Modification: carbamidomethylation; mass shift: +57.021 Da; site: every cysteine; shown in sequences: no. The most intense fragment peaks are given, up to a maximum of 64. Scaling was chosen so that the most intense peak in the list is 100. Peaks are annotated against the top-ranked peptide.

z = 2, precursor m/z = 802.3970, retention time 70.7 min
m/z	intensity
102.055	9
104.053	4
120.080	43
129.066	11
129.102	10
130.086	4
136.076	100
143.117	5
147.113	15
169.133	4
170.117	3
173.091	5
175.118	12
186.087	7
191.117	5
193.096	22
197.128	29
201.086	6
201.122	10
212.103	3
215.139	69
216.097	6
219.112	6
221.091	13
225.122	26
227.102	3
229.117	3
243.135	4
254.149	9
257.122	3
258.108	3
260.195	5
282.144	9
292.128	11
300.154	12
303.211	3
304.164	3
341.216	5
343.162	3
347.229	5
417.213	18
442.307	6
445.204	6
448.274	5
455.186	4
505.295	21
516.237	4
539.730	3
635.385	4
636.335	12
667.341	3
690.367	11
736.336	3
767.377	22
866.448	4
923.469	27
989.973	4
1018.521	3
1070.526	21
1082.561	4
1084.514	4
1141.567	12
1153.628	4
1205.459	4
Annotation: 147.113 y1 +K, 260.195 y2 +L, 347.229 y3 +S, 448.274 y4 +T, 505.295 y5 +G, 636.335 y6 +M, 767.377 y7 +M, 866.448 y8 +V, 923.469 y9 +G, 1070.526 y10 +F, 1141.567 y11 +A, 243.135 b2 +EI, 300.154 b3 +G, 129.102 y1-H2O, 130.086 y1-NH3, 225.122 b2-H2O, 282.144 b3-H2O, 445.204 b4-H2O, 516.237 b5-H2O, 102.055 a1, 215.139 a2, 191.117 internal AF-CO, 193.096 internal GY-CO, 201.122 internal SL, 219.112 internal AF, 221.091 internal GY, 292.128 internal GYA, 304.164 internal FGV, 104.053 immonium M, 120.080 immonium F, 136.076 immonium Y
Peptide call: EIGYAFGVMMGTSLK (secure)
Mods: none; Molecular formula: C72H114N16O21S2; Calculated mass: 1602.7786 Da; Explained intensity: 72%; Cleavages seen: 13 of 14; Protein match: Peptidyl-prolyl cis-trans isomerase (HMPREF9195_00806, A0AA87TFA8); Residues: 57-71; Order not fixed by the main ion series: E1-I2

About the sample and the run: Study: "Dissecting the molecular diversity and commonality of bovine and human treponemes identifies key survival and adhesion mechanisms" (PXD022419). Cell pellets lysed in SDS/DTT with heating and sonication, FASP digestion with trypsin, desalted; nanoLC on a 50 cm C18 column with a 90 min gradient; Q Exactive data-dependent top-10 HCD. Conditions of this sample: material: cell pellet. Digestion enzyme: trypsin. Acquisition was done on Q Exactive.